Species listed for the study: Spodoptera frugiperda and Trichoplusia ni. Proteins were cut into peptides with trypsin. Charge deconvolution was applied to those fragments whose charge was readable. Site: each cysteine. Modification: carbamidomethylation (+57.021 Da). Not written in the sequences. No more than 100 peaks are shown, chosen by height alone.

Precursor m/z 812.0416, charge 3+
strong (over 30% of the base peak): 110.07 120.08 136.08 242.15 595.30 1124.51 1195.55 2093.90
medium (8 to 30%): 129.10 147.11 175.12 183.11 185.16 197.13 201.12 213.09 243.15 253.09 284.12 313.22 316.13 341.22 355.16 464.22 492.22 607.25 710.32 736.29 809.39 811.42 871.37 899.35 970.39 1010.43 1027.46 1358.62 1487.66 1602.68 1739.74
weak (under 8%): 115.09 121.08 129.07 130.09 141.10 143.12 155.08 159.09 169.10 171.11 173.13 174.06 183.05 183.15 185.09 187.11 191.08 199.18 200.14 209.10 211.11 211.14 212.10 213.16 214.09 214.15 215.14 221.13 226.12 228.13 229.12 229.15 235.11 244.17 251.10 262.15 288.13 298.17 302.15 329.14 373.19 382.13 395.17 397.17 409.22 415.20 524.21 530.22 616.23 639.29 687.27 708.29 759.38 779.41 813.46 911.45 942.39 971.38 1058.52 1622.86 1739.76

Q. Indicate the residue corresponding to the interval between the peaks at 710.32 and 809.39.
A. Delta = 99.07; match: valine (V) (residue mass 99.07).

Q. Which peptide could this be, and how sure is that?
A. AGLVPDAAHDEYAPW(+31.99)VDWFSR
Reliability: 90%

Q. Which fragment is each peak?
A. {"110.07": "Imm-H", "120.08": "Imm-F", "121.08": "Imm-F iso1", "129.07": "b2", "136.08": "Imm-Y", "141.10": "int. AP-CO", "143.12": "int. GL-CO", "159.09": "Imm-W", "169.10": "int. AP", "171.11": "int. GL", "175.12": "y1", "185.09": "int. PD-CO", "185.16": "int. LV-CO", "197.13": "int. VP", "209.10": "int. AH", "213.09": "int. PD", "213.16": "int. LV", "214.15": "a3", "235.11": "int. YA", "242.15": "b3", "243.15": "b3 iso1", "253.09": "int. HD", "262.15": "y2", "284.12": "int. PDA", "288.13": "int. PW(+31.99)-CO", "313.22": "a4", "316.13": "int. PW(+31.99)", "341.22": "b4", "355.16": "int. PDAA", "382.13": "int. HDE", "395.17": "int. DAAH", "409.22": "y3", "415.20": "int. PW(+31.99)V", "492.22": "int. PDAAH", "530.22": "int. PW(+31.99)VD", "595.30": "y4", "607.25": "int. PDAAHD", "710.32": "y5", "809.39": "y6", "1010.43": "y7-NH3", "1027.46": "y7", "1124.51": "y8", "1195.55": "y9", "1358.62": "y10", "1487.66": "y11", "1602.68": "y12", "1739.74": "y13", "2093.90": "y17"}

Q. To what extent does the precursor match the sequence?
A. A theoretical m/z of 812.0415 puts the error at +0.2 ppm.

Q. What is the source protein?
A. Ribosome biogenesis protein BOP1 homolog (LOC118267906, A0A9R0ETG4, Spodoptera frugiperda), residues 269 to 289.